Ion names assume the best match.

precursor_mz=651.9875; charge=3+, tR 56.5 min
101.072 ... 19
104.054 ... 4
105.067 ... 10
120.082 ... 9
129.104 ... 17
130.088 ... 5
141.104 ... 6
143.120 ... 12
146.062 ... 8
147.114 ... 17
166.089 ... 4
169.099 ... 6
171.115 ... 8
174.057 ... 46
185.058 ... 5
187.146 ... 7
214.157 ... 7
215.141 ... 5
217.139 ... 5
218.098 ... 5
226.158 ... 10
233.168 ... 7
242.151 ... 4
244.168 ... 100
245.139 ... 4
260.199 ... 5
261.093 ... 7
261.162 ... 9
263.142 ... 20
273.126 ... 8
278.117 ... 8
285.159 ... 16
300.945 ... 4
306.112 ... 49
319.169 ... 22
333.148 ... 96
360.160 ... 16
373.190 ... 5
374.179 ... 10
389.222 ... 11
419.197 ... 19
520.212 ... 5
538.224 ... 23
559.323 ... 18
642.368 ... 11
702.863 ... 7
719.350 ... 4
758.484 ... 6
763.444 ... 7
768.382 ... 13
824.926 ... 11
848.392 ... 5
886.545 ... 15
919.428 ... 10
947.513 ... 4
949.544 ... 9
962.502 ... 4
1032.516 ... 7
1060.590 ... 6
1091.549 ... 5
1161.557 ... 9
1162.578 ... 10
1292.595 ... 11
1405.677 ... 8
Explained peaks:
| m/z | ion |
|---|---|
| 147.114 | y_1 |
| 244.168 | y_2 |
| 962.502 | y_8 |
| 1091.549 | y_9 |
| 1162.578 | y_10 |
| 702.863 | y_12 2+ |
| 768.382 | y_13 2+ |
| 824.926 | y_14 2+ |
| 306.112 | b_2 |
| 419.197 | b_3 |
| 129.104 | y_1-H2O |
| 130.088 | y_1-NH3 |
| 226.158 | y_2-H2O |
| 278.117 | a_2 |
| 374.179 | int LME |
| 101.072 | imm Q |
| 104.054 | imm M |
| 120.082 | imm F |
ID: SW[+31.9898]LMELAEEQFAKDPK
How sure: 0.90
Modifications: dioxidation on W2
Theoretical neutral mass: 1952.9190 Da
Precursor mass error: +11.1 ppm
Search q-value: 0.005
Source protein: Decarboxylating 6-phosphogluconate dehydrogenase (gnd, A0AB35G114)
Residues: 219-234
Species: Leuconostoc gelidum

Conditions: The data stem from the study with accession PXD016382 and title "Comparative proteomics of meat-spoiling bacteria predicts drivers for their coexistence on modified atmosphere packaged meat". Experimental condition: material: bacterial cells; medium: meat simulation medium; time: exponential growth phase. Digest: trypsin. Spectra were recorded on Q Exactive HF-X using HCD fragmentation.